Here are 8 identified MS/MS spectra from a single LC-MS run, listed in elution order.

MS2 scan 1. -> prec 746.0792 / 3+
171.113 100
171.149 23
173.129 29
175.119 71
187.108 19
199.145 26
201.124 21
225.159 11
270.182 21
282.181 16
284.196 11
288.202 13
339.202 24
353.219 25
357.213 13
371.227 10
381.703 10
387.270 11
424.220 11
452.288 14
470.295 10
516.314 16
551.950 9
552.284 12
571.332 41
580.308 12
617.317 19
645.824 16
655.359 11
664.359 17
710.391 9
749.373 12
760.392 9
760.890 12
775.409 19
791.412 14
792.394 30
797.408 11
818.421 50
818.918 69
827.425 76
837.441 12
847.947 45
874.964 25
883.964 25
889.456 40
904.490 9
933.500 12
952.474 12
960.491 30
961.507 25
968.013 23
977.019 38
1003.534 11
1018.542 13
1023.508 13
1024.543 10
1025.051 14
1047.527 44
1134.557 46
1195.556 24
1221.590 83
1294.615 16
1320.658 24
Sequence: VAISVLPNDADGQREQLVRR, high, 90%
Modified residues: none
Matched intensity: 47%
Fragment ions:
171.113 100 <b2>
171.149 23 <?>
173.129 29 <internal IS-28>
175.119 71 <y1>
187.108 19 <internal SV>
199.145 26 <?>
201.124 21 <internal IS>
225.159 11 <?>
270.182 21 <?>
282.181 16 <?>
284.196 11 <b3>
288.202 13 <?>
339.202 24 <?>
353.219 25 <b4-18>
357.213 13 <?>
371.227 10 <b4>
381.703 10 <?>
387.270 11 <?>
424.220 11 <?>
452.288 14 <b5-18>
470.295 10 <b5>
516.314 16 <?>
551.950 9 <?>
552.284 12 <?>
571.332 41 <y9^2>
580.308 12 <?>
617.317 19 <?>
645.824 16 <?>
655.359 11 <y11-18^2>
664.359 17 <y11^2>
710.391 9 <?>
749.373 12 <?>
760.392 9 <?>
760.890 12 <?>
775.409 19 <?>
791.412 14 <?>
792.394 30 <?>
797.408 11 <?>
818.421 50 <y14-18^2>
818.918 69 <y14-17^2>
827.425 76 <y14^2>
837.441 12 <?>
847.947 45 <?>
874.964 25 <y15-18^2>
883.964 25 <y15^2>
889.456 40 <?>
904.490 9 <?>
933.500 12 <y16^2>
952.474 12 <?>
960.491 30 <?>
961.507 25 <?>
968.013 23 <y17-18^2>
977.019 38 <y17^2>
1003.534 11 <?>
1018.542 13 <?>
1023.508 13 <?>
1024.543 10 <y18-18^2>
1025.051 14 <y18-17^2>
1047.527 44 <?>
1134.557 46 <?>
1195.556 24 <?>
1221.590 83 <?>
1294.615 16 <?>
1320.658 24 <?>
Further peaks fit a co-eluting peptide: AVVSSSANC[Carbamidomethyl]VEVLR, charge 2, m/z 745.89; its peaks: 270.182 (b3), 288.202 (y2), 357.213 (b4), 387.270 (y3), 516.314 (y4), 775.409 (y6), 889.456 (y7), 960.491 (y8), 1047.527 (y9), 1134.557 (y10), 1221.590 (y11), 1320.658 (y12)

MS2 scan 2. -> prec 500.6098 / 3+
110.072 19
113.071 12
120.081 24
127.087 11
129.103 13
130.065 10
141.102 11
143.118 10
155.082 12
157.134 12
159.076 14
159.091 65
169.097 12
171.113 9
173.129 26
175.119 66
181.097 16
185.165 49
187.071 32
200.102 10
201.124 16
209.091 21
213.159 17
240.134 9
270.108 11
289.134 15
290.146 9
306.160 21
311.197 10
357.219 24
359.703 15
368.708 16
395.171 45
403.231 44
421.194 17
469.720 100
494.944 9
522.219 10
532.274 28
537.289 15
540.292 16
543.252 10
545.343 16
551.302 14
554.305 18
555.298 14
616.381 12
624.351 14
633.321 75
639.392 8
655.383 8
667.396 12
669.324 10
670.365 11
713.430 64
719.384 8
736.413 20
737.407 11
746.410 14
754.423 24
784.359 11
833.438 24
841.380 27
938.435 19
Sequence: QARPTISLTELDR, very high, 99%
Modified residues: none
Matched intensity: 29%
Fragment ions:
110.072 19 <?>
113.071 12 <?>
120.081 24 <?>
127.087 11 <?>
129.103 13 <?>
130.065 10 <?>
141.102 11 <?>
143.118 10 <?>
155.082 12 <?>
157.134 12 <?>
159.076 14 <?>
159.091 65 <?>
169.097 12 <?>
171.113 9 <?>
173.129 26 <?>
175.119 66 <y1>
181.097 16 <?>
185.165 49 <?>
187.071 32 <?>
200.102 10 <b2>
201.124 16 <?>
209.091 21 <?>
213.159 17 <?>
240.134 9 <?>
270.108 11 <?>
289.134 15 <?>
290.146 9 <y2>
306.160 21 <?>
311.197 10 <?>
357.219 24 <?>
359.703 15 <?>
368.708 16 <b7-18^2>
395.171 45 <?>
403.231 44 <y3>
421.194 17 <?>
469.720 100 <?>
494.944 9 <?>
522.219 10 <?>
532.274 28 <y4>
537.289 15 <?>
540.292 16 <b10-18^2>
543.252 10 <?>
545.343 16 <?>
551.302 14 <?>
554.305 18 <b5>
555.298 14 <?>
616.381 12 <?>
624.351 14 <?>
633.321 75 <y5>
639.392 8 <a6>
655.383 8 <?>
667.396 12 <b6>
669.324 10 <?>
670.365 11 <?>
713.430 64 <?>
719.384 8 <?>
736.413 20 <b7-18>
737.407 11 <?>
746.410 14 <y6>
754.423 24 <b7>
784.359 11 <?>
833.438 24 <y7>
841.380 27 <?>
938.435 19 <?>

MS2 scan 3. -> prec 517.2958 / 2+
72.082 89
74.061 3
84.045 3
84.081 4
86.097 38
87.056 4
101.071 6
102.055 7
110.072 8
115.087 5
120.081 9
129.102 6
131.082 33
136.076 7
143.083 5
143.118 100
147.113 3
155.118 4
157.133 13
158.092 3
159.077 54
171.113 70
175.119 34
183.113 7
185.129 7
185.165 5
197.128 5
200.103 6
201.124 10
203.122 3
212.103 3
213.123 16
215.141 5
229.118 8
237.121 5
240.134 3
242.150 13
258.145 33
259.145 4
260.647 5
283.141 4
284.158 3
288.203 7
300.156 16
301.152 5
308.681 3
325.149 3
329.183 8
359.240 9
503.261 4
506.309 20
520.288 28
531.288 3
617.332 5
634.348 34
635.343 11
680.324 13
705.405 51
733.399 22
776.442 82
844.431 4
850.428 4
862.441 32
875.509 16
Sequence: SAVAAQFALR, very high, 99%
Modified residues: none
Matched intensity: 69%
Fragment ions:
72.082 89 <imm V>
74.061 3 <?>
84.045 3 <imm Q-17>
84.081 4 <?>
86.097 38 <imm L/I>
87.056 4 <?>
101.071 6 <imm Q>
102.055 7 <?>
110.072 8 <?>
115.087 5 <internal AA-28>
120.081 9 <imm F>
129.102 6 <?>
131.082 33 <a2>
136.076 7 <?>
143.083 5 <internal AA>
143.118 100 <internal AV-28>
147.113 3 <?>
155.118 4 <?>
157.133 13 <internal AL-28>
158.092 3 <y1-17>
159.077 54 <b2>
171.113 70 <internal AV>
175.119 34 <y1>
183.113 7 <?>
185.129 7 <internal AL>
185.165 5 <?>
197.128 5 <?>
200.103 6 <internal AQ>
201.124 10 <?>
203.122 3 <?>
212.103 3 <?>
213.123 16 <?>
215.141 5 <?>
229.118 8 <?>
237.121 5 <?>
240.134 3 <b3-18>
242.150 13 <internal AVA>
258.145 33 <b3>
259.145 4 <?>
260.647 5 <?>
283.141 4 <?>
284.158 3 <?>
288.203 7 <y2>
300.156 16 <?>
301.152 5 <?>
308.681 3 <?>
325.149 3 <?>
329.183 8 <b4>
359.240 9 <y3>
503.261 4 <?>
506.309 20 <y4>
520.288 28 <?>
531.288 3 <?>
617.332 5 <?>
634.348 34 <?>
635.343 11 <?>
680.324 13 <?>
705.405 51 <y6>
733.399 22 <?>
776.442 82 <y7>
844.431 4 <?>
850.428 4 <?>
862.441 32 <?>
875.509 16 <y8>

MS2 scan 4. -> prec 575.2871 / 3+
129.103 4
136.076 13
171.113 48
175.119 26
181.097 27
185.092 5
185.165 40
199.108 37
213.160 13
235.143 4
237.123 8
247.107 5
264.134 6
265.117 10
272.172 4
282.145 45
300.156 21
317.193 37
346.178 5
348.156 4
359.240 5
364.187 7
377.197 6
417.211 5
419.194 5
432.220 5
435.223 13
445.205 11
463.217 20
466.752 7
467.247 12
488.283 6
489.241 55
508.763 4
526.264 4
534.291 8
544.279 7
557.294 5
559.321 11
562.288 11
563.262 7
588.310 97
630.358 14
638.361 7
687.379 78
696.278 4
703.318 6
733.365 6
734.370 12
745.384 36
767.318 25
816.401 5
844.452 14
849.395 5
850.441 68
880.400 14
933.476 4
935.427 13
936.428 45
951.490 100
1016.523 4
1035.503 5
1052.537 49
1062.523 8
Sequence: RM[Oxidation]SM[Oxidation]TGALVDAAEALR, high, 90%
Modified residues: oxidation on M2 and oxidation on M4
Matched intensity: 15%
Fragment ions:
129.103 4 <?>
136.076 13 <?>
171.113 48 <?>
175.119 26 <y1>
181.097 27 <?>
185.092 5 <?>
185.165 40 <?>
199.108 37 <?>
213.160 13 <?>
235.143 4 <?>
237.123 8 <?>
247.107 5 <?>
264.134 6 <?>
265.117 10 <?>
272.172 4 <?>
282.145 45 <?>
300.156 21 <?>
317.193 37 <?>
346.178 5 <?>
348.156 4 <?>
359.240 5 <y3>
364.187 7 <y7-18^2>
377.197 6 <?>
417.211 5 <?>
419.194 5 <?>
432.220 5 <?>
435.223 13 <?>
445.205 11 <?>
463.217 20 <?>
466.752 7 <?>
467.247 12 <?>
488.283 6 <y4>
489.241 55 <?>
508.763 4 <?>
526.264 4 <?>
534.291 8 <y11-18^2>
544.279 7 <?>
557.294 5 <?>
559.321 11 <y5>
562.288 11 <?>
563.262 7 <?>
588.310 97 <?>
630.358 14 <y6>
638.361 7 <?>
687.379 78 <?>
696.278 4 <b6>
703.318 6 <b7-64>
733.365 6 <?>
734.370 12 <?>
745.384 36 <y7>
767.318 25 <b7>
816.401 5 <b8-64>
844.452 14 <y8>
849.395 5 <?>
850.441 68 <?>
880.400 14 <b8>
933.476 4 <?>
935.427 13 <?>
936.428 45 <?>
951.490 100 <?>
1016.523 4 <?>
1035.503 5 <?>
1052.537 49 <?>
1062.523 8 <?>
Further peaks fit a co-eluting peptide: LVSDGLADAMR, charge 2, m/z 574.29; its peaks: 213.160 (b2), 377.197 (y3), 563.262 (y5), 733.365 (y7), 935.427 (y9)

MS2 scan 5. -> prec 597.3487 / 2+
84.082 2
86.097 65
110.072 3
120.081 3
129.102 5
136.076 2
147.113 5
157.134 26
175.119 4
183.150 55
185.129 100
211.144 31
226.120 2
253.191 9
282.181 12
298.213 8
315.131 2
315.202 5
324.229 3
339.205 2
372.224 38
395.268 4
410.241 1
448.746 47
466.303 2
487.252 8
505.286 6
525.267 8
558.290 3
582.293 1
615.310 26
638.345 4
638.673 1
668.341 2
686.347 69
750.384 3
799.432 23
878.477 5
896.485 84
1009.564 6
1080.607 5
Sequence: IALPIAGADGPAK, very high, 99%
Modified residues: none
Matched intensity: 95%
Fragment ions:
84.082 2 <imm K-17>
86.097 65 <imm L/I>
110.072 3 <?>
120.081 3 <?>
129.102 5 <y1-18>
136.076 2 <?>
147.113 5 <y1>
157.134 26 <a2>
175.119 4 <?>
183.150 55 <internal LP-28>
185.129 100 <b2>
211.144 31 <internal LP>
226.120 2 <internal GPA>
253.191 9 <?>
282.181 12 <internal ALP>
298.213 8 <b3>
315.131 2 <internal AGAD>
315.202 5 <y3>
324.229 3 <internal LPI>
339.205 2 <internal PIAG>
372.224 38 <y4>
395.268 4 <b4>
410.241 1 <internal PIAGA>
448.746 47 <y10^2>
466.303 2 <?>
487.252 8 <y5>
505.286 6 <y11^2>
525.267 8 <internal PIAGAD>
558.290 3 <y6>
582.293 1 <?>
615.310 26 <y7>
638.345 4 <?>
638.673 1 <?>
668.341 2 <y8-18>
686.347 69 <y8>
750.384 3 <?>
799.432 23 <y9>
878.477 5 <y10-18>
896.485 84 <y10>
1009.564 6 <y11>
1080.607 5 <y12>

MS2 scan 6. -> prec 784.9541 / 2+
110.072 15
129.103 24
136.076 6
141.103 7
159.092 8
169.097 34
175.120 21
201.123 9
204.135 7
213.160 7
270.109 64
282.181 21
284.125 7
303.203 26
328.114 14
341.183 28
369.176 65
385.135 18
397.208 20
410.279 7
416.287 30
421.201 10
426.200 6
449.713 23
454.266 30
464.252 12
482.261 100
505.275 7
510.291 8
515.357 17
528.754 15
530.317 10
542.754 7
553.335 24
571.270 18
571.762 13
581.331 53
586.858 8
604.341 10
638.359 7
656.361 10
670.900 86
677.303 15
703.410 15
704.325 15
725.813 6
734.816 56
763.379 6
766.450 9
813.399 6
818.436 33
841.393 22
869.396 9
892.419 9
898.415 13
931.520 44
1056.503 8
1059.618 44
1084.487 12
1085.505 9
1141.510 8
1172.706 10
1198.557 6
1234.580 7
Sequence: LDPAIKLDVVTGTAR, very high, 99%
Modified residues: none
Matched intensity: 28%
Fragment ions:
110.072 15 <?>
129.103 24 <?>
136.076 6 <?>
141.103 7 <?>
159.092 8 <?>
169.097 34 <?>
175.120 21 <y1>
201.123 9 <a2>
204.135 7 <?>
213.160 7 <?>
270.109 64 <?>
282.181 21 <internal PAI>
284.125 7 <internal DPA>
303.203 26 <?>
328.114 14 <?>
341.183 28 <?>
369.176 65 <?>
385.135 18 <?>
397.208 20 <b4>
410.279 7 <internal PAIK>
416.287 30 <?>
421.201 10 <?>
426.200 6 <?>
449.713 23 <?>
454.266 30 <?>
464.252 12 <?>
482.261 100 <?>
505.275 7 <y5>
510.291 8 <b5>
515.357 17 <?>
528.754 15 <?>
530.317 10 <y10^2>
542.754 7 <?>
553.335 24 <?>
571.270 18 <?>
571.762 13 <?>
581.331 53 <?>
586.858 8 <y11^2>
604.341 10 <y6>
638.359 7 <?>
656.361 10 <?>
670.900 86 <y13^2>
677.303 15 <?>
703.410 15 <y7>
704.325 15 <?>
725.813 6 <?>
734.816 56 <?>
763.379 6 <?>
766.450 9 <?>
813.399 6 <?>
818.436 33 <y8>
841.393 22 <?>
869.396 9 <?>
892.419 9 <?>
898.415 13 <?>
931.520 44 <y9>
1056.503 8 <?>
1059.618 44 <y10>
1084.487 12 <?>
1085.505 9 <?>
1141.510 8 <?>
1172.706 10 <y11>
1198.557 6 <?>
1234.580 7 <?>

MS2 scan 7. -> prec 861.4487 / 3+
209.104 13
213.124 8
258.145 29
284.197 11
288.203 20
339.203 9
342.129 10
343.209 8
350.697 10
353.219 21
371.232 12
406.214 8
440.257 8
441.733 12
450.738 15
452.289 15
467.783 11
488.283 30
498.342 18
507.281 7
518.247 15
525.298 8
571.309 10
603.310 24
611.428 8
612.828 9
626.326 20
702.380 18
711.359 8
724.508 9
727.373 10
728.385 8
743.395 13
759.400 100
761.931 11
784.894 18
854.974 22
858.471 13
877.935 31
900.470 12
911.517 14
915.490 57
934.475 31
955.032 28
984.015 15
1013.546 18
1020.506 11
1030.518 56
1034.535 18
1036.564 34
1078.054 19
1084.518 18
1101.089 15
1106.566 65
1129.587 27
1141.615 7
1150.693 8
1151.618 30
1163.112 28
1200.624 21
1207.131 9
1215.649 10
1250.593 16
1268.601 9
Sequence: TGVLGSTVLWFEQDDAGRPLPPAR, very high, 99%
Modified residues: none
Matched intensity: 27%
Fragment ions:
209.104 13 <?>
213.124 8 <?>
258.145 29 <b3>
284.197 11 <?>
288.203 20 <?>
339.203 9 <?>
342.129 10 <?>
343.209 8 <y3>
350.697 10 <?>
353.219 21 <b4-18>
371.232 12 <b4>
406.214 8 <?>
440.257 8 <y4>
441.733 12 <?>
450.738 15 <?>
452.289 15 <?>
467.783 11 <y9^2>
488.283 30 <?>
498.342 18 <?>
507.281 7 <?>
518.247 15 <?>
525.298 8 <y10^2>
571.309 10 <?>
603.310 24 <?>
611.428 8 <?>
612.828 9 <?>
626.326 20 <?>
702.380 18 <?>
711.359 8 <y13^2>
724.508 9 <?>
727.373 10 <?>
728.385 8 <?>
743.395 13 <?>
759.400 100 <?>
761.931 11 <?>
784.894 18 <y14^2>
854.974 22 <?>
858.471 13 <?>
877.935 31 <y15^2>
900.470 12 <?>
911.517 14 <?>
915.490 57 <?>
934.475 31 <y16^2>
955.032 28 <?>
984.015 15 <y17^2>
1013.546 18 <?>
1020.506 11 <?>
1030.518 56 <?>
1034.535 18 <y18^2>
1036.564 34 <?>
1078.054 19 <y19^2>
1084.518 18 <?>
1101.089 15 <?>
1106.566 65 <y20^2>
1129.587 27 <?>
1141.615 7 <?>
1150.693 8 <?>
1151.618 30 <?>
1163.112 28 <y21^2>
1200.624 21 <?>
1207.131 9 <?>
1215.649 10 <?>
1250.593 16 <?>
1268.601 9 <?>

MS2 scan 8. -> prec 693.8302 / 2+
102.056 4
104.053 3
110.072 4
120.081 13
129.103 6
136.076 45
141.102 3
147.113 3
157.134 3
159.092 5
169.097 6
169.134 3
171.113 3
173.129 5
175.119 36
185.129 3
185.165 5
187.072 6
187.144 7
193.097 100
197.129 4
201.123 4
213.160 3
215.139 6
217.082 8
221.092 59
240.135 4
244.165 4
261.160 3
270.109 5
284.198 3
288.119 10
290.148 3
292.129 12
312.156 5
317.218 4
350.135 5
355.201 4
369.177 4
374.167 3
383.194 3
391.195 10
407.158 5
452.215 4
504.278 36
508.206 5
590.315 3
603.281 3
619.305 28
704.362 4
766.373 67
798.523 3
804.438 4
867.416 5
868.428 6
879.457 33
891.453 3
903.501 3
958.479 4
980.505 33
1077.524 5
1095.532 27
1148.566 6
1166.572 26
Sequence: GYADTLFDLTDR, very high, 99%
Modified residues: none
Matched intensity: 82%
Fragment ions:
102.056 4 <?>
104.053 3 <?>
110.072 4 <?>
120.081 13 <imm F>
129.103 6 <?>
136.076 45 <imm Y>
141.102 3 <?>
147.113 3 <?>
157.134 3 <?>
159.092 5 <?>
169.097 6 <?>
169.134 3 <?>
171.113 3 <?>
173.129 5 <?>
175.119 36 <y1>
185.129 3 <?>
185.165 5 <?>
187.072 6 <internal AD>
187.144 7 <internal TL-28>
193.097 100 <a2>
197.129 4 <internal TL-18>
201.123 4 <?>
213.160 3 <?>
215.139 6 <internal TL>
217.082 8 <internal DT>
221.092 59 <b2>
240.135 4 <?>
244.165 4 <?>
261.160 3 <internal LF>
270.109 5 <internal ADT-18>
284.198 3 <?>
288.119 10 <internal ADT>
290.148 3 <y2>
292.129 12 <b3>
312.156 5 <?>
317.218 4 <?>
350.135 5 <internal YAD>
355.201 4 <?>
369.177 4 <?>
374.167 3 <y3-17>
383.194 3 <?>
391.195 10 <y3>
407.158 5 <b4>
452.215 4 <?>
504.278 36 <y4>
508.206 5 <b5>
590.315 3 <?>
603.281 3 <b6-18>
619.305 28 <y5>
704.362 4 <?>
766.373 67 <y6>
798.523 3 <?>
804.438 4 <?>
867.416 5 <?>
868.428 6 <?>
879.457 33 <y7>
891.453 3 <?>
903.501 3 <?>
958.479 4 <?>
980.505 33 <y8>
1077.524 5 <y9-18>
1095.532 27 <y9>
1148.566 6 <y10-18>
1166.572 26 <y10>

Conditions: This sample is of Frankia alni ACN14a origin. The sample: strain: ACN14a. Enzymatic digestion was performed using trypsin. Analysis was carried out on Q Exactive.